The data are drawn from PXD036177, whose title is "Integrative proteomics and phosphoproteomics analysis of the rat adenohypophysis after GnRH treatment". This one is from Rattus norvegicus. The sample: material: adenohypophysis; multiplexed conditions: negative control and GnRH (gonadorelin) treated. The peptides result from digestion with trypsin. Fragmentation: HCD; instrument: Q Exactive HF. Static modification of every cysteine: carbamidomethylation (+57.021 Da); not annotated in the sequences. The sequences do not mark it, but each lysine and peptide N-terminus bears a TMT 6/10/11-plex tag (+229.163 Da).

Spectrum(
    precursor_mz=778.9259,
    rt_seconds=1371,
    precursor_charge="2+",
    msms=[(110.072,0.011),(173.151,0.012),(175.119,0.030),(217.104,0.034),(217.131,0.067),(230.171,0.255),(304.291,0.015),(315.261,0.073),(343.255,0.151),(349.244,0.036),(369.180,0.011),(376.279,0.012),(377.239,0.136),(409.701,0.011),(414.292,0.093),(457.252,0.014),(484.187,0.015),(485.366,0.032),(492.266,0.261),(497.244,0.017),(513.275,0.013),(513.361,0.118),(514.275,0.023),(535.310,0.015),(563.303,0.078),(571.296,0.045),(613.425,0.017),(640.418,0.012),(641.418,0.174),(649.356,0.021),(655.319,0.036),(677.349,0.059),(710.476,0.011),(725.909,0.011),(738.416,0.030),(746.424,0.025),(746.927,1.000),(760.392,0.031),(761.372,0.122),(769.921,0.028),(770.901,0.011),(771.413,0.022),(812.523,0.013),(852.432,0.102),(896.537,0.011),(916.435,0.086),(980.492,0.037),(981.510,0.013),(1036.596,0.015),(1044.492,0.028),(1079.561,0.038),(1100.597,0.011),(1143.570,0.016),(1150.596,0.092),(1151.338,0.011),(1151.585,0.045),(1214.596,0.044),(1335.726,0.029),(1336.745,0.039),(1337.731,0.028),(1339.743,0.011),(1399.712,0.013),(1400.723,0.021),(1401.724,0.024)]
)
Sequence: IAVQPGTM(ox)GPQGR 0.99
PTMs: oxidation on M8; Explained intensity: 64%; Bond coverage: 8 of 12; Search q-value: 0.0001; Taxon: Rattus norvegicus; Precursor neutral mass: 1555.837 Da; Stretches of unproven order: P5-T7, P10-G12
Matched peaks: 175.119 [y1], 230.171 [whole tag], 315.261 [a1], 343.255 [b1], 414.292 [b2], 457.252 [y4], 485.366 [a3], 497.244 [y5-NH3], 513.361 [b3], 514.275 [y5], 613.425 [a4], 641.418 [b4], 746.927 [precursor-CH4SO^2+], 769.921 [precursor-H2O^2+], 852.432 [y9-CH4SO], 896.537 [b7], 916.435 [y9], 980.492 [y10-CH4SO], 1036.596 [b9-CH4SO], 1044.492 [y10], 1079.561 [y11-CH4SO], 1100.597 [b9], 1143.570 [y11], 1150.596 [y12-CH4SO], 1214.596 [y12]